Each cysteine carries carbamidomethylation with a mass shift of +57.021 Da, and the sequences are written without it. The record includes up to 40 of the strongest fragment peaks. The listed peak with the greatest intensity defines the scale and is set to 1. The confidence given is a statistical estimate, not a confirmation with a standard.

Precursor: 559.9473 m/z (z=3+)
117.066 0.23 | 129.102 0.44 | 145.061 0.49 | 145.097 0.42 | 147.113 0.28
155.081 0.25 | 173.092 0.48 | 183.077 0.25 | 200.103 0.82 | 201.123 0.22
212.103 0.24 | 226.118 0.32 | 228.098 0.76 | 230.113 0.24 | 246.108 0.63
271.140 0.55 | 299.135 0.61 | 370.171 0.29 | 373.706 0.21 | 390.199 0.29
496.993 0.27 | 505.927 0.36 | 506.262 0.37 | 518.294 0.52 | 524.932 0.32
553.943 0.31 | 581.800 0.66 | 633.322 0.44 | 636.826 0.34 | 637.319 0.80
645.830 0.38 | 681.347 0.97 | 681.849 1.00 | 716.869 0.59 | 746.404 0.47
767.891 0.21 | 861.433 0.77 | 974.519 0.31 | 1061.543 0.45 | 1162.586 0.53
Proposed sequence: SGTAAQTSLDIDKNEK
Chance of being right: 0.99
Modifications: none; Elemental formula: C68H116N20O29; Calculated monoisotopic mass: 1676.8217 Da; Intensity explained: 88%; Cleavages seen: 13 of 15; Organism: Homo sapiens; Measured neutral mass: 1676.820 Da; Order not fixed by the main ion series: S1-G2, N14-E15
Fragment assignments: a2 (117.066) | y1-H2O (129.102) | b2 (145.061) | int. TA-CO (145.097) | y1 (147.113) | int. TA-H2O (155.081) | int. TA (173.092) | int. AQ (200.103) | int. SL (201.123) | int. QT-H2O (212.103) | b3-H2O (228.098) | int. QT (230.113) | b3 (246.108) | int. AAQ (271.140) | b4-H2O (299.135) | b5-H2O (370.171) | y6 2+ (373.706) | y3 (390.199) | y4 (518.294) | p-H2O 3+ (553.943) | y10 2+ (581.800) | y5 (633.322) | y11-H2O 2+ (636.826) | y11-NH3 2+ (637.319) | y11 2+ (645.830) | y12 2+ (681.347) | y12 2+ isotope (681.849) | y13 2+ (716.869) | y6 (746.404) | y7 (861.433) | y8 (974.519) | y9 (1061.543) | y10 (1162.586)

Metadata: In terms of species, the sample is from Homo sapiens. Fragmented using HCD.